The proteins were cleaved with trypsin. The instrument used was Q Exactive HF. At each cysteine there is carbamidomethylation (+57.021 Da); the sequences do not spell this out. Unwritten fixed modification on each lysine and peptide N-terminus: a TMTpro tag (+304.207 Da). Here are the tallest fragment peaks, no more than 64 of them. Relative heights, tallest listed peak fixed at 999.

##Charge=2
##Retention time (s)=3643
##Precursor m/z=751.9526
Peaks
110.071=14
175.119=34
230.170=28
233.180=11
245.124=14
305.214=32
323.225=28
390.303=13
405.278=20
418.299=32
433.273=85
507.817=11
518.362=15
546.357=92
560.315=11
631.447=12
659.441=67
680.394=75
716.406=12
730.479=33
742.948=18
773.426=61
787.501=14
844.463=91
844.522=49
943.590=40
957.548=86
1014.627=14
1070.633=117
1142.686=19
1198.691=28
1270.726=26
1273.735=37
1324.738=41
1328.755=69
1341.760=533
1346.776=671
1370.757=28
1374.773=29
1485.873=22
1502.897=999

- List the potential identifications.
  QLLAGGVAGAVSR (almost certain)

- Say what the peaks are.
  175.119 → y1
560.315 → y6
716.406 → y8
773.426 → y9
844.463 → y10
957.548 → y11
1070.633 → y12
433.273 → b1
546.357 → b2
659.441 → b3
730.479 → b4
787.501 → b5
844.522 → b6
943.590 → b7
1014.627 → b8
1142.686 → b10
245.124 → y2-NH3
405.278 → a1
518.362 → a2
631.447 → a3
742.948 → precursor-H2O^2
1502.897 → precursor
305.214 → whole tag

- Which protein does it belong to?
  Mitochondrial adenyl nucleotide antiporter SLC25A24 (Slc25a24, B1WC67), residues 197 to 209.

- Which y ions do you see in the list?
  y1, y6, y8, y9, y10, y11 and y12.

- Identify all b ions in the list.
  b1, b2, b3, b4, b5, b6, b7, b8 and b10.

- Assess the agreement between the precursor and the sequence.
  The computed m/z is 751.9523; the error is therefore +0.4 ppm.